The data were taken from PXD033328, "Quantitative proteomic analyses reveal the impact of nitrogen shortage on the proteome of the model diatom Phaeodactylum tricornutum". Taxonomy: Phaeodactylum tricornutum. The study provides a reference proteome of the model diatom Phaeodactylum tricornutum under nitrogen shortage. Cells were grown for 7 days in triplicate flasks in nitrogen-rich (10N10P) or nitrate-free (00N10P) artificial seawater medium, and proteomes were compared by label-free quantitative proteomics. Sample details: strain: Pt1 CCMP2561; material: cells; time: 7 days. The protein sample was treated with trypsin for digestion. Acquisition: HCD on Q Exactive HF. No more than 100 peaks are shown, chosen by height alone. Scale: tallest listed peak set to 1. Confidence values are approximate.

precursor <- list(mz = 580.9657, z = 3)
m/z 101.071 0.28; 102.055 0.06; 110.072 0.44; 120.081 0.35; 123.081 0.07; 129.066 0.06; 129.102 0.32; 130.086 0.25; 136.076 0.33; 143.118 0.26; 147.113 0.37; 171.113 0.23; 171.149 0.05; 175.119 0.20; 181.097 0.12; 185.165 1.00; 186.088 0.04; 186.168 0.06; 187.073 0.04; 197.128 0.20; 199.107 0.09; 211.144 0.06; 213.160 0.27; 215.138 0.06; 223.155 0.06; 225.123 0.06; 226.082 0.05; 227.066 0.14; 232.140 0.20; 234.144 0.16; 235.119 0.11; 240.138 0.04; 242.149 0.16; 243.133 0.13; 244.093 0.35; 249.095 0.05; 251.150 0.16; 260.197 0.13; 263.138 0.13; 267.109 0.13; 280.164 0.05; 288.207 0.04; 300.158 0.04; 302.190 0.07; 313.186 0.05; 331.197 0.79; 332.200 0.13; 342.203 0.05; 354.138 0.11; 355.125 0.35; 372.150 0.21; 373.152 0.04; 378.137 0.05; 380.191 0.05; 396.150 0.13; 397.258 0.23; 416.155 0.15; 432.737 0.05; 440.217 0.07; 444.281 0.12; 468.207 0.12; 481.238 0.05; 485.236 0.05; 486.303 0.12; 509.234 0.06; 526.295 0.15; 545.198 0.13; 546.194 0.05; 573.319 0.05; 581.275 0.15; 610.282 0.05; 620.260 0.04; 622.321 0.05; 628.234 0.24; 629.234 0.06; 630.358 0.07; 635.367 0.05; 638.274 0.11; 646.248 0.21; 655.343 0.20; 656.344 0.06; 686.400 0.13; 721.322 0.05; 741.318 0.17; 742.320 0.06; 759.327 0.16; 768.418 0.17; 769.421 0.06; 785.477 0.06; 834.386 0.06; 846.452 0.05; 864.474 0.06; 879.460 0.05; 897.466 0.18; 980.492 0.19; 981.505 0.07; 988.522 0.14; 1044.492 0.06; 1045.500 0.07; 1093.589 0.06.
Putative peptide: VIQDQIM(ox)ELEEHIK, 99%
Modified residues: oxidation on M7
Intensity explained: 36%
Bond coverage: 9 of 13
Protein: Uncharacterized protein (PTTT1_LOCUS3640, A0A8J9X0G5)
Fragment matches:
101.071	imm. Q
102.055	imm. E
110.072	imm. H
129.102	y1-18
130.086	y1-17
147.113	y1
185.165	a2
186.168	a2 13C
213.160	b2
260.197	y2
372.150	int(QDQ)
373.152	int(QDQ) 13C
378.137	int(EEH-18)
380.191	int(EHI)
396.150	int(EEH)
397.258	y3
485.236	int(IQDQ)
509.234	int(LEEH)
526.295	y4
655.343	y5
656.344	y5 13C
768.418	y6
769.421	y6 13C
879.460	y7-18
897.466	y7
1044.492	y8
1045.500	y8 13C
1093.589	y9-64
Likely also present: DYHETIPTVLEIPSK, charge 3, m/z 581.30; its peaks: y2 234.144, y3 331.197, b3 416.155, y4 444.281, b4 545.198, b5 646.248, b6 759.327, y7 785.477